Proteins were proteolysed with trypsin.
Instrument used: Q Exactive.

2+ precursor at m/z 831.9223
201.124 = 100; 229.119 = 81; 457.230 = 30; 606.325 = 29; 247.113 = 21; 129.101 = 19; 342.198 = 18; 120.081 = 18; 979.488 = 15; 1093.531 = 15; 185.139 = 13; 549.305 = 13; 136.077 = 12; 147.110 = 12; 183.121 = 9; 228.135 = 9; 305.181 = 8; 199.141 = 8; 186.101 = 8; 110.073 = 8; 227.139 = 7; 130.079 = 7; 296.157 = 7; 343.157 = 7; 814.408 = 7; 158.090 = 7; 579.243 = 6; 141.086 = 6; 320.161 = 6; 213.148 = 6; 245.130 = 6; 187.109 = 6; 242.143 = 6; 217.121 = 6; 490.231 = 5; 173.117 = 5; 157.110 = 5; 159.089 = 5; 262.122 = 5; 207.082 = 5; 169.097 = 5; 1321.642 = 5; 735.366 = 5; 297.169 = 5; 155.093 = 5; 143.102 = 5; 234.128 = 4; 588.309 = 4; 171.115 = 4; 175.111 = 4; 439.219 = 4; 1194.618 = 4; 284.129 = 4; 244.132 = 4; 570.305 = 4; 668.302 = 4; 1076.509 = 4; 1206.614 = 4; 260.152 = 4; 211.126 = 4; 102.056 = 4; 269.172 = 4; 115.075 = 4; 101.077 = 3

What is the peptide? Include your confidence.
DILDINFPEGPFGTK, 99%

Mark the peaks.
102.056 → imm. E
120.081 → imm. F
129.101 → y1-18
147.110 → y1
201.124 → a2
228.135 → int(IN)
229.119 → b2
245.130 → int(FP)
305.181 → y3
342.198 → b3
439.219 → b4-18
457.230 → b4
490.231 → int(DINF)
549.305 → y5
570.305 → b5
588.309 → y6-18
606.325 → y6
735.366 → y7
814.408 → b7-17
979.488 → y9
1076.509 → y10-17
1093.531 → y10
1206.614 → y11
1321.642 → y12

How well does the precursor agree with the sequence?
Calc. m/z 831.9223, error 0.0 ppm.